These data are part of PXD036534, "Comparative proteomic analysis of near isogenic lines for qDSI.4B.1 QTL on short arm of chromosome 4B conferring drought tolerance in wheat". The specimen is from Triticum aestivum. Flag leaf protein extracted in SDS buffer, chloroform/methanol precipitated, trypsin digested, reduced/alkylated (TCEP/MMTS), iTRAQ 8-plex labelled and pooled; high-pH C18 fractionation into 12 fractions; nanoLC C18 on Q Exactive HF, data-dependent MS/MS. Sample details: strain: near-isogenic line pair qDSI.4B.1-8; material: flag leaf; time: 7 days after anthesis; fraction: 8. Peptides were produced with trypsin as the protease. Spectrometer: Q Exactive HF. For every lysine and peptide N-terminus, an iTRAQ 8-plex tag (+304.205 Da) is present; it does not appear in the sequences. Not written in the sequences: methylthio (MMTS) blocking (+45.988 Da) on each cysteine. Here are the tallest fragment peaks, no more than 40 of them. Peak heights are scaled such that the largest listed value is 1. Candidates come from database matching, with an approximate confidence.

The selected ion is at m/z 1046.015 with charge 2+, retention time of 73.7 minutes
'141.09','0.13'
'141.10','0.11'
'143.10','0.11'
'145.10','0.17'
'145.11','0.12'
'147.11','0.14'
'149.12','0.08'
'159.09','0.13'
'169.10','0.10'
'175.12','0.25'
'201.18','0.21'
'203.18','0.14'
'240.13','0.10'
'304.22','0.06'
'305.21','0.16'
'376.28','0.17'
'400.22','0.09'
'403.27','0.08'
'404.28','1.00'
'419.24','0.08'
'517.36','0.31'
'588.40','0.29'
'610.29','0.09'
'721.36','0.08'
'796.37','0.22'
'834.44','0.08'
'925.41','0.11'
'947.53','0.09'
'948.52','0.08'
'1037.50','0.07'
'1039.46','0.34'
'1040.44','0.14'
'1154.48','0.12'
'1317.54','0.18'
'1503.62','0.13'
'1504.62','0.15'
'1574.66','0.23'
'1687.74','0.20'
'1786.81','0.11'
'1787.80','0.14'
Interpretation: VIAWYDNEWGYSQR - 0.99
Formula: C90[13C]7H135N24[15N]O27 | Calculated monoisotopic mass: 2090.0164 Da | Bond coverage: 10 of 13 | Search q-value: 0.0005 | Order not shown by the fragments: G10-Q13
Fragment annotation: [(159.09, "W immonium"), (175.12, "y1"), (376.28, "a1"), (404.28, "b1"), (517.36, "b2"), (588.40, "b3"), (610.29, "y5"), (796.37, "y6"), (925.41, "y7"), (1037.50, "precursor-NH3^2+"), (1039.46, "y8"), (1154.48, "y9"), (1317.54, "y10"), (1503.62, "y11"), (1504.62, "y11 isotope"), (1574.66, "y12"), (1687.74, "y13")]